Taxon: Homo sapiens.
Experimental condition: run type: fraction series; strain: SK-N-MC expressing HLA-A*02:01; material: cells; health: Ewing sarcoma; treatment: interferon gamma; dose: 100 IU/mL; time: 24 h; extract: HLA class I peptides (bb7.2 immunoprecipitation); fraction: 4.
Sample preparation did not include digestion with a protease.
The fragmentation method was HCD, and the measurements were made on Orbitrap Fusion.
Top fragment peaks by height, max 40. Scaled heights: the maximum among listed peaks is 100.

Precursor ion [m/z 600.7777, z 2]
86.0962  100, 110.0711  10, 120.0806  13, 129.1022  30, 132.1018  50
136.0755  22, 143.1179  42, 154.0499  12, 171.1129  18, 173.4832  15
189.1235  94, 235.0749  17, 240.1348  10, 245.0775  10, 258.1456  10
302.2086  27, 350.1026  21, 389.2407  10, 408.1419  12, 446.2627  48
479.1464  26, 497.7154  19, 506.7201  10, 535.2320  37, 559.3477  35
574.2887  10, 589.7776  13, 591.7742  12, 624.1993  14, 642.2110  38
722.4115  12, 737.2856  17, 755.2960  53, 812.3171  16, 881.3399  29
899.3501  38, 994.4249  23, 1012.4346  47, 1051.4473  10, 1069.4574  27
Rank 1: SM[+15.9949]DEYLGSLGL [0.99]
Monoisotopic mass: 1199.5380 Da | Precursor error: +2.4 ppm | Matched intensity: 80% | Bond coverage: 9 of 10 | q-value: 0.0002 | Protein: UDP-N-acetylglucosamine transferase subunit ALG13 (ALG13, Q9NP73) | Protein positions: 221-231 | Taxon: Homo sapiens | Measured neutral mass: 1199.541 Da | Order taken from the database: S1-M2
Peak identities: 86.0962: L/I immonium, 189.1235: y2, 755.2960: b6, 132.1018: y1, 446.2627: y5, 1012.4346: b9, 899.3501: b8, 642.2110: b5, 559.3477: y6, 881.3399: b8-H2O, 302.2086: y3, 1069.4574: b10, 479.1464: b4, 994.4249: b9-H2O, 136.0755: Y immonium, 350.1026: b3, 171.1129: y2-H2O, 737.2856: b6-H2O, 235.0749: b2, 812.3171: b7, 624.1993: b5-H2O, 408.1419: DEY internal, 722.4115: y7, 591.7742: precursor-H2O 2+, 240.1348: LGS-H2O internal, 258.1456: LGS internal, 245.0775: DE internal, 1051.4473: b10-H2O, 389.2407: y4